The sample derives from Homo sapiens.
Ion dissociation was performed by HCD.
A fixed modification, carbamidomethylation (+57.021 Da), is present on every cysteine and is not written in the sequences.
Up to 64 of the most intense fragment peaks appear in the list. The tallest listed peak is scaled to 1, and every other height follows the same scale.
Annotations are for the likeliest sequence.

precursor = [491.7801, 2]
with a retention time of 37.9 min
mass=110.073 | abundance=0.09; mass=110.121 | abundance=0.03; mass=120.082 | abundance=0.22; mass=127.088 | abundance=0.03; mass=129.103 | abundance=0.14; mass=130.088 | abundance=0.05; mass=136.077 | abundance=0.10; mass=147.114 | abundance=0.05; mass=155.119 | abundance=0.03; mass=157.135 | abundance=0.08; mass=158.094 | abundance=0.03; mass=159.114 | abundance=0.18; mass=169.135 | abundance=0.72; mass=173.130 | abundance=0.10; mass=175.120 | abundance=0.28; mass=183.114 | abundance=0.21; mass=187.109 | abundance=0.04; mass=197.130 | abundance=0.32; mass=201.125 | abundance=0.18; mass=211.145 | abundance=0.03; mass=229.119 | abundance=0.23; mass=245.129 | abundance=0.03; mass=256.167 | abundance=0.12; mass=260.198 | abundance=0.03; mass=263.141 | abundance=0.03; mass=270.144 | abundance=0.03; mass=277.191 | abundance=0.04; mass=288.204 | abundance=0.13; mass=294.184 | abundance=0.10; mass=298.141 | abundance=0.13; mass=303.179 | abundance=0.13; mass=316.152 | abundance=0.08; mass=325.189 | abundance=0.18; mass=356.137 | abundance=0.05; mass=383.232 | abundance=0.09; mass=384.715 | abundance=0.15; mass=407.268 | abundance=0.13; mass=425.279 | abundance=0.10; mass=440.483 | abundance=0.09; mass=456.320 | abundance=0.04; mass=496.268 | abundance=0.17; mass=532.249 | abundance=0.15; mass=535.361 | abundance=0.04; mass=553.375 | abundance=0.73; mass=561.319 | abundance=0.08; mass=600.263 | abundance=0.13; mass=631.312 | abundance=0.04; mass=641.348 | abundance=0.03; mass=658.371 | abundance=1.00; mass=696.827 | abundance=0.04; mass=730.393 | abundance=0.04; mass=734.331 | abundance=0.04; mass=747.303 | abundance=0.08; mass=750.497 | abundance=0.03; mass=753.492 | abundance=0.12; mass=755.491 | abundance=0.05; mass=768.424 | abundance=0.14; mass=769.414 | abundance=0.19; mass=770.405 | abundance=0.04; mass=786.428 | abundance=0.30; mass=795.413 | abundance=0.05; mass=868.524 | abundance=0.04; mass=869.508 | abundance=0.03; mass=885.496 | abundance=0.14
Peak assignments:
- 175.120: y1 +R
- 288.204: y2 +L
- 561.319: y4 +SW
- 658.371: y5 +P
- 786.428: y6 +Q
- 885.496: y7 +V
- 197.130: b2 +PV
- 325.189: b3 +Q
- 158.094: y1-NH3
- 641.348: y5-NH3
- 768.424: y6-H2O
- 384.715: y6-H2O^2+
- 169.135: a2
Candidate: PVQPSWLR
Match probability: 99%
Close rivals: n/a
Modifications: none
Chemical formula: C46H71N13O11
Calculated mass: 981.5396 Da
Precursor mass error: +6.1 ppm
Intensity explained: 41%
Protein match: Heat shock protein beta-6 (HSPB6, O14558)